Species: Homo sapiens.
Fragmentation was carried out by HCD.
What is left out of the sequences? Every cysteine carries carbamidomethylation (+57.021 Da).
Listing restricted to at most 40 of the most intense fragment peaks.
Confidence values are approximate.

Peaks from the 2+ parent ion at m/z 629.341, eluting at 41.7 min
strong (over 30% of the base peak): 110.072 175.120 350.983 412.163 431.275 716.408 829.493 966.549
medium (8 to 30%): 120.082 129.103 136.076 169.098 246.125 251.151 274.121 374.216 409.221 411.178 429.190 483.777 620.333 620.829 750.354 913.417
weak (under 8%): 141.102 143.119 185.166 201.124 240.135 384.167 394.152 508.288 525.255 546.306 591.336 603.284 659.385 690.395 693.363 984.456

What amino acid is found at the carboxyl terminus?
It is arginine (R).

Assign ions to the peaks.
y1 at 175.12, y3 at 431.28, y4 at 546.31, y5 at 659.39, y6 at 716.41, y7 at 829.49, y8 at 966.55, y8^2+ at 483.78, b3 at 429.19, b2-H2O at 274.12, b3-H2O at 411.18, b3-NH3 at 412.16, prec-H2O^2+ at 620.33, prec-NH3^2+ at 620.83, int(HL) at 251.15, imm H at 110.07, imm Y at 136.08

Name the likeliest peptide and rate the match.
QYHLGLDQKR
ID confidence: 99%

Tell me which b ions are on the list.
b3.

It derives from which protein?
Beta-glucuronidase (GUSB, P08236), residues 568 to 577.

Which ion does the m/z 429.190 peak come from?
That peak, m/z 429.190, is b3: the first 3 residues (QYH), charge 1+.